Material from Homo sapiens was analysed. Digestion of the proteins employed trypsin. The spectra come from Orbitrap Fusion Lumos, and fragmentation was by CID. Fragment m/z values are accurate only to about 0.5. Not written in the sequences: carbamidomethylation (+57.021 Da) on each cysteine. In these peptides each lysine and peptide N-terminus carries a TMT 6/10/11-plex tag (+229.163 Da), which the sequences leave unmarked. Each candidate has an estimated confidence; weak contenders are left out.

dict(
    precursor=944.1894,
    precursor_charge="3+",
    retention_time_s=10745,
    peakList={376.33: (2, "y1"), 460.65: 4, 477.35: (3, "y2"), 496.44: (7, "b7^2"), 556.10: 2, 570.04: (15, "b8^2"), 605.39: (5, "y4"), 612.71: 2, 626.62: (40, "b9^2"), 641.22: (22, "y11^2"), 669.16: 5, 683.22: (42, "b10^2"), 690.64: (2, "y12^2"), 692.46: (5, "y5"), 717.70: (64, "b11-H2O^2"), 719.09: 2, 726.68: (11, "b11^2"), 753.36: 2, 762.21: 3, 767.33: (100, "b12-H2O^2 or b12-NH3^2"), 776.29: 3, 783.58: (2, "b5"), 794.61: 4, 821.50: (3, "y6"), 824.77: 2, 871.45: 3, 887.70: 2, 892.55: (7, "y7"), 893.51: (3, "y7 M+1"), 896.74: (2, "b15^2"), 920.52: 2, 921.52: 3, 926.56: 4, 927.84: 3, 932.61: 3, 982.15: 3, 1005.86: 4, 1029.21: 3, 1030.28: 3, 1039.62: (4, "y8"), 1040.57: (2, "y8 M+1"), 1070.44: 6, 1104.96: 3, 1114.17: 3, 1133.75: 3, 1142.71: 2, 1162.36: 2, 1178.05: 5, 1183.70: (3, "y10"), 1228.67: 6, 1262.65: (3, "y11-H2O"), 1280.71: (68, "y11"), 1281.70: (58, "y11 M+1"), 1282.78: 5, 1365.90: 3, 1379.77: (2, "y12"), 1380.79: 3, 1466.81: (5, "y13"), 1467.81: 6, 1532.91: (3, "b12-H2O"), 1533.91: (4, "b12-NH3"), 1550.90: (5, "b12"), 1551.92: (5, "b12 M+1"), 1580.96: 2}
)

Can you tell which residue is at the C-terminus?
Lysine, symbol K.

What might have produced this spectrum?
TPQNLHAFLISVPGSFAESGATK
Confidence: 99%
Runners-up: none found

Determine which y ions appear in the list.
y1, y2, y4, y5, y6, y7, y8, y10, y11, y12 and y13.

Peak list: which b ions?
b5, b7, b8, b9, b10, b11, b12 and b15.